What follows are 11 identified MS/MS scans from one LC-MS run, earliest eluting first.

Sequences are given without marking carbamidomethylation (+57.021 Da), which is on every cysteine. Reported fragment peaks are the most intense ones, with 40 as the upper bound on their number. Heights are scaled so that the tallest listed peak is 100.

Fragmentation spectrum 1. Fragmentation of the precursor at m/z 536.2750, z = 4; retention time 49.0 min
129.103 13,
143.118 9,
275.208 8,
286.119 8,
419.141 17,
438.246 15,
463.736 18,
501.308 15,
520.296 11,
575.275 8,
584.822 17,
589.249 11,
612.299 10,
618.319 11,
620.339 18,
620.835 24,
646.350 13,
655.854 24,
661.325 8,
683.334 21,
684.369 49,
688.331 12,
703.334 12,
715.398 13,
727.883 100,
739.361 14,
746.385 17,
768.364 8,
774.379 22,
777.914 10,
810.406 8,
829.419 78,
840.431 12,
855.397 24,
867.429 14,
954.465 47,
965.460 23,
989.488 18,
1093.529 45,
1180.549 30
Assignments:
y2: 275.208
y4: 501.308
y9²⁺: 520.296
y10²⁺: 584.822
y11²⁺: 620.339
y12²⁺: 655.854
y13²⁺: 684.369
y14²⁺: 727.883
b6: 589.249
y1-H2O: 129.103
b20-H2O²⁺: 989.488
a2: 143.118
int. SSED: 419.141
y11²⁺ 13C: 620.835
Sequence: AVSSEDVSGAAEGRPEVPEKK, 90%

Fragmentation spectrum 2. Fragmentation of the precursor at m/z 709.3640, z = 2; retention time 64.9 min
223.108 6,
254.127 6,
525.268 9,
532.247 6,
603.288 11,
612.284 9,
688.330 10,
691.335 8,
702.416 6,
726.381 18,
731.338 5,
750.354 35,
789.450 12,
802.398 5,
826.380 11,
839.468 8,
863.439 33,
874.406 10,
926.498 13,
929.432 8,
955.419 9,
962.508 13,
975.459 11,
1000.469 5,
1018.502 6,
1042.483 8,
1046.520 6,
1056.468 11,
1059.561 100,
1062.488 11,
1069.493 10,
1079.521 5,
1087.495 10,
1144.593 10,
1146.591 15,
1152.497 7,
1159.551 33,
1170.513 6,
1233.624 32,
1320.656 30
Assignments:
y8: 702.416
y9: 789.450
y10: 926.498
y12: 1144.593
b9: 929.432
b10: 1000.469
b11: 1087.495
b11-H2O: 1069.493
Sequence: LCAFHSGGVASLAK, 90%
Probable second peptide in the scan: PSSSPVIFAGGQDR, 2+, precursor 709.36. Ions: y5 532.247, y6 603.288, y7 750.354, y8 863.439, y9 962.508, y10 1059.561, y11 1146.591, y12 1233.624, y13 1320.656

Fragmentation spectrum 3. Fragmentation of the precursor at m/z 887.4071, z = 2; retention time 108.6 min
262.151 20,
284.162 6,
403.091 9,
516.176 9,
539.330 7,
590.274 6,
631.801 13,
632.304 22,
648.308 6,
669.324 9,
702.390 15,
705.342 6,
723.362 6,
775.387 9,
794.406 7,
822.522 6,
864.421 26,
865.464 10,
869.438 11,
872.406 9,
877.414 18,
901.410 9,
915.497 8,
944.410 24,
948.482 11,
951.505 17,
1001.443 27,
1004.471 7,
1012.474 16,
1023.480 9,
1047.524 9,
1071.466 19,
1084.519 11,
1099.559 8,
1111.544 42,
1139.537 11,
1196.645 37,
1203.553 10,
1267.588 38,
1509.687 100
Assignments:
y7: 723.362
y8: 794.406
y10: 1012.474
y11: 1111.544
y13²⁺: 669.324
y10-CH4SO: 948.482
Sequence: YASDPEVM(+15.99)AAMGSLTSK, 90%

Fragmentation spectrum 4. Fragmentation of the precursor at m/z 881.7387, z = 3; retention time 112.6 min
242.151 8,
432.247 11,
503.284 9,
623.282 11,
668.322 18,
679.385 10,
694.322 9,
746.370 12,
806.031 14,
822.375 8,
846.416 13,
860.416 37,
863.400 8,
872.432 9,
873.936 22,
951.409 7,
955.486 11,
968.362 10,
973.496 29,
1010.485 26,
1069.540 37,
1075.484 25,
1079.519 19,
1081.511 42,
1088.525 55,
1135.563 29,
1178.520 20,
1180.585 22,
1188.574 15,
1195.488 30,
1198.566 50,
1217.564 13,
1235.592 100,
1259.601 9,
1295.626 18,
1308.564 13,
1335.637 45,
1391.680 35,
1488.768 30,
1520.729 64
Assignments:
y6: 679.385
y8: 955.486
y9: 1069.540
y10: 1198.566
y11: 1335.637
y11²⁺: 668.322
y18²⁺: 1075.484
y20³⁺: 806.031
b5: 623.282
b6: 694.322
b7: 822.375
b8: 951.409
b10: 1195.488
b11: 1308.564
y10-H2O: 1180.585
Sequence: NLHEEAQEEDIHENFESFGQIK, 99%

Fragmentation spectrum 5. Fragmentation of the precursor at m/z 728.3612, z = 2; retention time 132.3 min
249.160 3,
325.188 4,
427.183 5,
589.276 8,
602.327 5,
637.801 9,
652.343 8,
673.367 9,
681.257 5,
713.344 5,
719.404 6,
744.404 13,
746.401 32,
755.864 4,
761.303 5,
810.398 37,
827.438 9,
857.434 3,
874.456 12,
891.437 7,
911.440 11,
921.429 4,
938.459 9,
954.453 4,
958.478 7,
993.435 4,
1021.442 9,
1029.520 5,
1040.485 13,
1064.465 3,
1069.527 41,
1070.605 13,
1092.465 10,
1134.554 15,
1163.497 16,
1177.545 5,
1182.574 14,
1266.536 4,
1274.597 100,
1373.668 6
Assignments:
y5: 713.344
y6: 810.398
y7: 938.459
b10: 1134.554
y6-CH4SO: 746.401
y7-CH4SO: 874.456
y7-NH3: 921.429
Sequence: GYTPVQPPFFM(+15.99)R, 90%

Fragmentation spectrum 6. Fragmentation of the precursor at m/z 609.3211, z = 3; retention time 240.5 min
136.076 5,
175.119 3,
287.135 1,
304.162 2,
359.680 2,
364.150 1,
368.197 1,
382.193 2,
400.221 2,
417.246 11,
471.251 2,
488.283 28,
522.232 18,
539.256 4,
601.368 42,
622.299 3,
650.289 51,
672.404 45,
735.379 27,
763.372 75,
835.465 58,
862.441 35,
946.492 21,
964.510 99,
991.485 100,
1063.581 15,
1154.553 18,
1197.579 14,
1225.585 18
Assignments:
y1: 175.119
y2: 304.162
y3: 417.246
y4: 488.283
y5: 601.368
y6: 672.404
y7: 835.465
y8: 964.510
y9: 1063.581
b4: 522.232
b5: 650.289
b6: 763.372
b6²⁺: 382.193
b7: 862.441
b8: 991.485
b9: 1154.553
b10: 1225.585
y2-NH3: 287.135
y3-NH3: 400.221
y4-NH3: 471.251
y8-H2O: 946.492
a5: 622.299
a6: 735.379
int. EYA: 364.150
imm(Y): 136.076
Sequence: SRYDQLVEYALALER, 99%

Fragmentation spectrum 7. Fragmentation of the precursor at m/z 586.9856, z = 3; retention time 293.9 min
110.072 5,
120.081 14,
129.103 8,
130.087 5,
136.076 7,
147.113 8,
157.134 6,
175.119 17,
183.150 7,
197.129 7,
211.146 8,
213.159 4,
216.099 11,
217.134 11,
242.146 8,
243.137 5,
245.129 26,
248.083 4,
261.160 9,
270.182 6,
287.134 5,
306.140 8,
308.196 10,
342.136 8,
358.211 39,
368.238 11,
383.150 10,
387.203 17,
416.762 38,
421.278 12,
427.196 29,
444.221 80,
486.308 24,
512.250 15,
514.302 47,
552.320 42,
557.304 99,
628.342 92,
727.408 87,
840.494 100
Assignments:
y1: 175.119
y3: 387.203
y4: 444.221
y5: 557.304
y6: 628.342
y7: 727.408
y8: 840.494
b3: 216.099
b4: 287.134
y4-NH3: 427.196
int. VL: 213.159
imm(F): 120.081
Sequence: SGAAFGLSEVLVALGPDR, 99%

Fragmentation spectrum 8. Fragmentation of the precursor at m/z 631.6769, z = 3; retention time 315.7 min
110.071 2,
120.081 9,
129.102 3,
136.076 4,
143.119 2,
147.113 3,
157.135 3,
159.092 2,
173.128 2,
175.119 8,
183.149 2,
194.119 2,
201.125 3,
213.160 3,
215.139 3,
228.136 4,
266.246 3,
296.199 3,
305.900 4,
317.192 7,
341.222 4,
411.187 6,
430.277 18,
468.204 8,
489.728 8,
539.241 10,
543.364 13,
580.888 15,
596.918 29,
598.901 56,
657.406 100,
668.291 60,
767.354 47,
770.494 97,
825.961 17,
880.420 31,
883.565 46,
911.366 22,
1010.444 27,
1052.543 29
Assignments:
y1: 175.119
y3: 317.192
y4: 430.277
y5: 543.364
y6: 657.406
y7: 770.494
y8: 883.565
b9: 911.366
b10: 1010.444
int. VL: 213.160
int. LN: 228.136
int. PPSE: 411.187
Sequence: ENPPSEGAEVLLNLLAAR, 90%

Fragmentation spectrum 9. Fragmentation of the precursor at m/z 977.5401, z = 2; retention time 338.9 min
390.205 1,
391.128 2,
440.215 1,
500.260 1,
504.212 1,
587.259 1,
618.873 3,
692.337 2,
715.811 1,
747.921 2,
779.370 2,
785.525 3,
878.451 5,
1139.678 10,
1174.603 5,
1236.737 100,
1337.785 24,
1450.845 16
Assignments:
y7: 785.525
y11: 1139.678
y12: 1236.737
y12²⁺: 618.873
y13: 1337.785
y14: 1450.845
b4: 391.128
b5: 504.212
b5-CH4SO: 440.215
Sequence: DM(+15.99)AGLLTPPAADLLISALR, 90%

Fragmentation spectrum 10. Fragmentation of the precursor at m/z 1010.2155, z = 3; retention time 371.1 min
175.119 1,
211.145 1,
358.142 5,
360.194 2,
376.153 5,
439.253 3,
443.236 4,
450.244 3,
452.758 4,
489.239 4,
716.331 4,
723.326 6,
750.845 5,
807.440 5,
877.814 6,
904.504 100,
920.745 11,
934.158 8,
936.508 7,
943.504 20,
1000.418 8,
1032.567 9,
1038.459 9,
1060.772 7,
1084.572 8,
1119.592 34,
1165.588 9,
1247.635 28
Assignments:
y1: 175.119
y3: 450.244
y6: 807.440
y7: 904.504
y7²⁺: 452.758
y8: 1032.567
y9: 1119.592
y10: 1247.635
b3: 376.153
b4: 489.239
b3-H2O: 358.142
int. LP: 211.145
int. VM(+15.99)L: 360.194
int. PLID: 439.253
Sequence: EVM(+15.99)LLPLIDGSALNSLVQSQPPFLFQR, 90%

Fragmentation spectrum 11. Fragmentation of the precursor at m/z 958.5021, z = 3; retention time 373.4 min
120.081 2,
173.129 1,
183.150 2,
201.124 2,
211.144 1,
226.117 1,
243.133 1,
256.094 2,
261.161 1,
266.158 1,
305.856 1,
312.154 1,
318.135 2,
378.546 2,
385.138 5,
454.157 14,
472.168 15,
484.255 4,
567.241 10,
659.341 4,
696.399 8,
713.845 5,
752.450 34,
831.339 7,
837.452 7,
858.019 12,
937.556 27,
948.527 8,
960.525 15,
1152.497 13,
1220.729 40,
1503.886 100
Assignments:
y4: 484.255
y6: 696.399
y8: 937.556
y11: 1220.729
y14: 1503.886
y14²⁺: 752.450
b4: 385.138
b5: 472.168
b5-H2O: 454.157
b6-H2O: 567.241
int. SL-CO: 173.129
int. PL-CO: 183.150
int. SL: 201.124
int. PL: 211.144
int. LE: 243.133
Sequence: (-17.03)-QSADSLEESETPLPSVGLLLQVIAEHK, 90%

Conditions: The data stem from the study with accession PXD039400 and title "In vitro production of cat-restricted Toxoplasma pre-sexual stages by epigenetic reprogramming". Species in the dataset: Homo sapiens and Toxoplasma gondii RH. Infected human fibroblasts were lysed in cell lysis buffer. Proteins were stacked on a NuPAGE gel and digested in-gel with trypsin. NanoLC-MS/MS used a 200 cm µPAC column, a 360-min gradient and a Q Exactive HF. Experimental condition: strain: RH AP2XII-1 mAID / AP2XI-2 mAID; material: infected human foreskin fibroblast cells; genotype: AP2XII-1 and AP2XI-2 conditional double knockdown (auxin-inducible degron); treatment: indole-3-acetic acid (AP2 depletion); time: 48 h; medium: DMEM with 10% fetal bovine serum. The protease here was trypsin. The mass spectrometer used for acquisition was Q Exactive HF.